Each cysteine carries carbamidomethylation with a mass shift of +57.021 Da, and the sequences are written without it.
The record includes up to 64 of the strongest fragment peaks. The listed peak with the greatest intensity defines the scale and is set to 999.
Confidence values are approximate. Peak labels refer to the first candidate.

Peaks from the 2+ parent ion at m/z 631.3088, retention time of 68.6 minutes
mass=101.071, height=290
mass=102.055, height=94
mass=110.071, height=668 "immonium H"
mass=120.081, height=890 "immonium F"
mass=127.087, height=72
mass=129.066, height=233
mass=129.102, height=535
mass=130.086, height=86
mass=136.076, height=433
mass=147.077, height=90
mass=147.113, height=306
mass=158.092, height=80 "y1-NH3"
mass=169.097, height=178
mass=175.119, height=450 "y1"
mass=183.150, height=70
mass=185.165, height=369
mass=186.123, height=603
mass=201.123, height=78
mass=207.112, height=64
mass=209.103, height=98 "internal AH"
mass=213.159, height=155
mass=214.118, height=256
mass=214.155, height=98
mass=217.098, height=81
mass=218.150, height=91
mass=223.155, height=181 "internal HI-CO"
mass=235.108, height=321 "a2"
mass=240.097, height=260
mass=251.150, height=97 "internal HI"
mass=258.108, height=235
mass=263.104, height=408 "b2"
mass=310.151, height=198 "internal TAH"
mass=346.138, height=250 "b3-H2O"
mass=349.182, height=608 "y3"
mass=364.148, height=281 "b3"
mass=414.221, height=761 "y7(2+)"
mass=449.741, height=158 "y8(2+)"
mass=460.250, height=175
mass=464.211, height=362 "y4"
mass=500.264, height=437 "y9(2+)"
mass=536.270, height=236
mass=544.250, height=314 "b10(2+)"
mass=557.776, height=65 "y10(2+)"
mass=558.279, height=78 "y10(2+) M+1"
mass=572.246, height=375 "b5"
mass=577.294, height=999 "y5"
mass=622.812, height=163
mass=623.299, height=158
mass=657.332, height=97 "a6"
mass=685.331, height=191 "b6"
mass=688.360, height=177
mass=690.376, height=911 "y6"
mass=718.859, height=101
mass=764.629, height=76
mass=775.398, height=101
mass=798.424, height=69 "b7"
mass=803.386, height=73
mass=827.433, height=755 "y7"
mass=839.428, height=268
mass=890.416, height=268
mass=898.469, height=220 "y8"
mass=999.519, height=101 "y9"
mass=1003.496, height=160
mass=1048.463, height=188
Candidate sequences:
1. FDTAHILDSSR, probability 99%
Precursor mass error: -5.4 ppm
Matched intensity: 60%
Bond coverage: 9 of 10
From protein: URB2 ribosome biogenesis 2 homolog (S. cerevisiae) (Urb2, E9Q7L1)
Species: Mus musculus
Observed mass: 1260.603 Da

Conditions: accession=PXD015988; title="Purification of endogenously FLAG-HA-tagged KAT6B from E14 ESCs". The sample under study is from Mus musculus. Recorded for this sample: strain: E14 embryonic stem cells; material: nuclear extract; genotype: endogenous N-terminal FLAG-HA-tagged Kat6b; treatment: FLAG affinity purification, bait KAT6B; extract: anti-FLAG pull-down eluate, in-gel trypsin digest. The peptides result from digestion with trypsin. The mass spectrometer used was Orbitrap Fusion Lumos, with HCD as the fragmentation method.